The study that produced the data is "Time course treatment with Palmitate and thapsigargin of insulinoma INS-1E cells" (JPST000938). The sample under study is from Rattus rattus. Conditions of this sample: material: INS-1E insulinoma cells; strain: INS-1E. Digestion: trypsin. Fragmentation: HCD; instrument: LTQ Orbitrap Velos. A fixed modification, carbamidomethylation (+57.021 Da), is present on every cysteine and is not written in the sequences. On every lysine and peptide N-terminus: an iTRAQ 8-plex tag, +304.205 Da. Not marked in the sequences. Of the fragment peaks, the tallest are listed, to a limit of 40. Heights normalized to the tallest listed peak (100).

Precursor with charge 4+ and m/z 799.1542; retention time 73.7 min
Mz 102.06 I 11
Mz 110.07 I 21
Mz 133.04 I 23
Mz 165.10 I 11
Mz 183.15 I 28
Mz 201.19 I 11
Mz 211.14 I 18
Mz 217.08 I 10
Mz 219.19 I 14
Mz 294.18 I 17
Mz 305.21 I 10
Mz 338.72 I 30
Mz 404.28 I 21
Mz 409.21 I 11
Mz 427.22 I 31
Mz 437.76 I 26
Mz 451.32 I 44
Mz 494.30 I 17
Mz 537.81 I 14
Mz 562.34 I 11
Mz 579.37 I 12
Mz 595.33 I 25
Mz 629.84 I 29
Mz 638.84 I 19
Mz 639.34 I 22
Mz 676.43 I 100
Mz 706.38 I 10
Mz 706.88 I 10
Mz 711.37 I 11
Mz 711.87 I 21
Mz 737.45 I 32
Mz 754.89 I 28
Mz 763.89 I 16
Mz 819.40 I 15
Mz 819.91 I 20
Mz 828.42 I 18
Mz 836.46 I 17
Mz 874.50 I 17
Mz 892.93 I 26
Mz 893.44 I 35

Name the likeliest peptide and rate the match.
VSVFHLSDSYSEEPLTDFCPQK
Confidence: near certain

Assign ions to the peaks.
451.32 y(1); 579.37 y(2); 676.43 y(3); 338.72 y(3)²⁺; 836.46 y(4); 404.28 b(1); 737.45 b(4); 874.50 b(5); 437.76 b(5)²⁺; 494.30 b(6)²⁺; 537.81 b(7)²⁺; 595.33 b(8)²⁺; 638.84 b(9)²⁺; 763.89 b(11)²⁺; 828.42 b(12)²⁺; 892.93 b(13)²⁺; 629.84 b(9)-H2O²⁺; 711.37 b(10)-H2O²⁺; 754.89 b(11)-H2O²⁺; 183.15 internal PL-CO; 211.14 internal PL; 217.08 internal SE; 427.22 internal PLTD; 102.06 E immonium; 110.07 H immonium; 133.04 C(cam) immonium; 305.21 intact tag; 639.34 b(9)²⁺+i; 893.44 b(13)²⁺+i

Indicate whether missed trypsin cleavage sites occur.
No missed sites.

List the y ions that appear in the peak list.
y1, y2, y3 and y4.

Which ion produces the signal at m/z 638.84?
Peak at m/z 638.84, assigned b(9)²⁺: the first 9 residues (VSVFHLSDS), charge 2+.

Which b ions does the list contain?
b1, b4, b5, b6, b7, b8, b9, b11, b12 and b13.